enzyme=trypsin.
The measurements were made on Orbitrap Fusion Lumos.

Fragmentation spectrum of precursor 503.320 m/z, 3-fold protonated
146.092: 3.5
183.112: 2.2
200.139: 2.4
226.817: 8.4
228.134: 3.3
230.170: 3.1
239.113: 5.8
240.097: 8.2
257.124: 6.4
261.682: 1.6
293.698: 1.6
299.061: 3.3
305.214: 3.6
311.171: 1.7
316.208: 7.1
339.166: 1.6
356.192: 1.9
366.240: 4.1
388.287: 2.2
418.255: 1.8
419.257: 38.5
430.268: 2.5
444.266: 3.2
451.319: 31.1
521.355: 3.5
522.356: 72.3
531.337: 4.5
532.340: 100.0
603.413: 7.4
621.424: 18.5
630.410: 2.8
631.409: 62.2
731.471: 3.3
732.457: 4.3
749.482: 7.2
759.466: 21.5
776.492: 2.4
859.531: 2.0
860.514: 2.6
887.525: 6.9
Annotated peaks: 200.139 internal VQ-CO; 228.134 internal VQ; 257.124 internal QQ; 261.682 y2++; 305.214 whole tag; 356.192 internal VQQ; 419.257 b1; 451.319 y1; 522.356 y2; 532.340 b2; 603.413 a3; 621.424 y3; 631.409 b3; 731.471 y4-H2O; 732.457 y4-NH3; 749.482 y4; 759.466 b4; 859.531 a5; 860.514 y5-NH3; 887.525 b5
Top candidate: (tmtpro)-NLVQQVAK(tmtpro) (prob. 99%)
Mods: a TMTpro tag on the N-terminus and a TMTpro tag on K8
Chemical formula: C55[13C]14H120N14[15N]4O18
Share of listed intensity explained: 84%
Bonds covered: 7 of 7